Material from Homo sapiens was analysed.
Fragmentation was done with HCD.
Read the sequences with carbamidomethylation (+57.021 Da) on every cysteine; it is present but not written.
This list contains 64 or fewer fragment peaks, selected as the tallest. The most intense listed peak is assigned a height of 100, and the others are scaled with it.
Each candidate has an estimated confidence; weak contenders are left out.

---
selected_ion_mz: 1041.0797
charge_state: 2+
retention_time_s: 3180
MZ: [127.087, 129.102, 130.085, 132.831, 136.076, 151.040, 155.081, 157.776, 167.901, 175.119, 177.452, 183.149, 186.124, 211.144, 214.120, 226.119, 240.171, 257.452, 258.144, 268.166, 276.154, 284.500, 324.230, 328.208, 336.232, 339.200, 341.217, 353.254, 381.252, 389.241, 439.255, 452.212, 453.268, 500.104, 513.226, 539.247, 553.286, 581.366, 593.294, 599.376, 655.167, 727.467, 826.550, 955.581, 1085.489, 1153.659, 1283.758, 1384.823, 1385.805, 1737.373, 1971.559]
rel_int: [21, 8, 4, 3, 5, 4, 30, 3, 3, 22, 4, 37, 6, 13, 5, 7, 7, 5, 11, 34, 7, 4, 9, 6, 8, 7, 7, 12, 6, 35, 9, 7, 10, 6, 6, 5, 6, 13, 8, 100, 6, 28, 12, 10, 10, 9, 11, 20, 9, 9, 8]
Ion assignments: y2 276.154, y3 389.241, y5 599.376, y6 727.467, y7 826.550, y8 955.581, y11 1283.758, y12 1384.823, b2 155.081, b3 268.166, b4 381.252, y1-H2O 129.102, y1-NH3 130.085, y2-H2O 258.144, y5-H2O 581.366, y10-NH3 1153.659, b6-NH3 593.294, a2 127.087, a3 240.171, a4 353.254, int PI-CO 183.149, int PI 211.144, int PIL 324.230, int PILD 439.255, int PILE 453.268
Top candidate: GPILDNSTLQSEVKPILEK - 99%
Theoretical neutral mass: 2080.1416 Da
Matched intensity: 73%
Species: Homo sapiens
Neutral mass: 2080.145 Da